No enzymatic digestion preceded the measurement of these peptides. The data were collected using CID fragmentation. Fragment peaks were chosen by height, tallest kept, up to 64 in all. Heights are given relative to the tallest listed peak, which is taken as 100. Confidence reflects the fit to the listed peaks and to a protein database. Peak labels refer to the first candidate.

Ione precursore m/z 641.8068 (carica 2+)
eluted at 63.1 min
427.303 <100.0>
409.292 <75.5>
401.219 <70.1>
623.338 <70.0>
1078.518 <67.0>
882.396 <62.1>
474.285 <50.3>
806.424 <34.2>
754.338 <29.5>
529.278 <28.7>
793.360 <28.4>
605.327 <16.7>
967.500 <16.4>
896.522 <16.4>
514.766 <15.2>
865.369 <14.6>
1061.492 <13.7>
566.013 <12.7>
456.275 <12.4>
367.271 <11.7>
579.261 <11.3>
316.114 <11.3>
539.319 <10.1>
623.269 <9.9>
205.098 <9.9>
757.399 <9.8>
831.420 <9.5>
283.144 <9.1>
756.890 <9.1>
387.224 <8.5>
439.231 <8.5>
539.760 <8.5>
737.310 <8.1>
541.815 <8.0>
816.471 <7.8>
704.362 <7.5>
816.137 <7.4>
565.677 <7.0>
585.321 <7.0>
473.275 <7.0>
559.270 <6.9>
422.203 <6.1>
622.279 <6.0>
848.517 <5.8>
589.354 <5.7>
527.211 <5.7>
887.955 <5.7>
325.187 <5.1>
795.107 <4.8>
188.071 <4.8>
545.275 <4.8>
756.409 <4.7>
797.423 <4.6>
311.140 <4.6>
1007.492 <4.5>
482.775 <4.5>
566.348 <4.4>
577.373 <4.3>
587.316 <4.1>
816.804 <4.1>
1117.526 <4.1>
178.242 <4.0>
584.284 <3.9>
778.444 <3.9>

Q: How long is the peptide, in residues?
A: A total of 11 residues.

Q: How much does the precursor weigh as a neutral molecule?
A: It is 1281.599 Da, since (m/z − 1.00728) × 2 gives that value.

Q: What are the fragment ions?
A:
y1 +W	205.098
y3 +PV	401.219
y4 +Q	529.278
y6 +LN	756.409
y8 +PN	967.500
b3 +AED	316.114
b5 +PN	527.211
b7 +LN	754.338
b8 +Q	882.396
b10 +PV	1078.518
b6-H2O	622.279
b6-NH3	623.269
b7-NH3	737.310
b8-NH3	865.369
b10-NH3	1061.492
internal PNL	325.187
internal PNLN	439.231

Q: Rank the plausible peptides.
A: AEDPNLNQPVW [0.99]

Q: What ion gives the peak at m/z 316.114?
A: The peak at m/z 316.114 is the ion b3, which here means the first 3 residues (AED), charge 1+.

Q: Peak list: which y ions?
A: y1, y3, y4, y6 and y8.

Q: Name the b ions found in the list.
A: b3, b5, b7, b8 and b10.

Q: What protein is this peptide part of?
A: Centrosome-associated protein 350 (CEP350, Q5VT06), residues 2988 to 2998.